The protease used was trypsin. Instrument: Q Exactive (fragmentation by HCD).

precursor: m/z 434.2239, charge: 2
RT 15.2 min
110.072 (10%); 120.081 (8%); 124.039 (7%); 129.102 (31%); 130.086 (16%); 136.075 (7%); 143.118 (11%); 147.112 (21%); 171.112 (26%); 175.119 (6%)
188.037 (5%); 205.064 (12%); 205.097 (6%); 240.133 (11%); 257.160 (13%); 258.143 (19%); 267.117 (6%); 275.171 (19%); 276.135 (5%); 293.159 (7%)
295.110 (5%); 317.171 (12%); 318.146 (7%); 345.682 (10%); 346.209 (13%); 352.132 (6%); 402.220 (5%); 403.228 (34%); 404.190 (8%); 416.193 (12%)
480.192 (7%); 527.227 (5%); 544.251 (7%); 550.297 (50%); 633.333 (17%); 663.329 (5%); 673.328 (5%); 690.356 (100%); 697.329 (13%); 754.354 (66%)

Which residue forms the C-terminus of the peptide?
Lysine, K.

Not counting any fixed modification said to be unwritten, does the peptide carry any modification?
Yes. Mods: oxidation on M3.

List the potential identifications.
IGM(+15.99)FGAQK (99%)

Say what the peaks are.
imm F 120.08; y1-H2O 129.10; y1-NH3 130.09; a2 143.12; y1 147.11; b2 171.11; internal GM(+15.99) 205.06; internal FG 205.10; y2-H2O 257.16; y2-NH3 258.14; internal M(+15.99)F-CO 267.12; y2 275.17; internal FGA 276.14; internal M(+15.99)F 295.11; b3 318.15; y3 346.21; internal GM(+15.99)F 352.13; precursor-CH4SO++ 402.22; y4 403.23; internal FGAQ 404.19; y5 550.30; y6-CH4SO 633.33; y7-CH4SO 690.36; y6 697.33; y7 754.35

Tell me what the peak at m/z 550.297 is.
The annotation at m/z 550.297 is y5, which stands for the last 5 residues (FGAQK), charge 1+.

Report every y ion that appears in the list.
y1, y2, y3, y4, y5, y6 and y7.

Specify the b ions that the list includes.
b2 and b3.

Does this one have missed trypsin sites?
No missed cleavages.